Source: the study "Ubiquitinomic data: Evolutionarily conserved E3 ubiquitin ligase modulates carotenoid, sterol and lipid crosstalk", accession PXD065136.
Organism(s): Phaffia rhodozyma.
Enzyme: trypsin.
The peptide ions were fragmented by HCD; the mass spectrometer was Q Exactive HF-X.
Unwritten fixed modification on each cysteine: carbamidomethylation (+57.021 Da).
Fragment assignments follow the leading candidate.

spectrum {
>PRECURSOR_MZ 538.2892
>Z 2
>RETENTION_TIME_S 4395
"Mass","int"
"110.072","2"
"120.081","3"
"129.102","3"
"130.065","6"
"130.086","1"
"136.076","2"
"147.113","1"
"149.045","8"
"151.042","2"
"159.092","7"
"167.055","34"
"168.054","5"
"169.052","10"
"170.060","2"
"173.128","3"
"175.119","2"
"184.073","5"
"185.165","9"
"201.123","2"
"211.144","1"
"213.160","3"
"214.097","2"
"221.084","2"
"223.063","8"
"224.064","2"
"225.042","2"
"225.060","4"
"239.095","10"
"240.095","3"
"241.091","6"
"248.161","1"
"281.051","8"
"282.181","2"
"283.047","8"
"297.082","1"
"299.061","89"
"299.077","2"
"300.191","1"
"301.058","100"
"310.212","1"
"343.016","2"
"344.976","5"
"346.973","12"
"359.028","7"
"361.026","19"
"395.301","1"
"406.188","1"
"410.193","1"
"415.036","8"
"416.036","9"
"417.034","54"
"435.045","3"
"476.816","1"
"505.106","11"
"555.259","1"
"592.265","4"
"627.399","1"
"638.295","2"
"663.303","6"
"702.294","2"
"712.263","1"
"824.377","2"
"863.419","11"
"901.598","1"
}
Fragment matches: imm. W 159.092 | y1 175.119 | a2 185.165 | b2 213.160 | b3-H2O 282.181 | b3 300.191 | y3 406.188 | y4 592.265 | y5 663.303 | y7 863.419
Best hit: LVSIAWACR (leaning, 80%)
Neutral mass: 1074.564 Da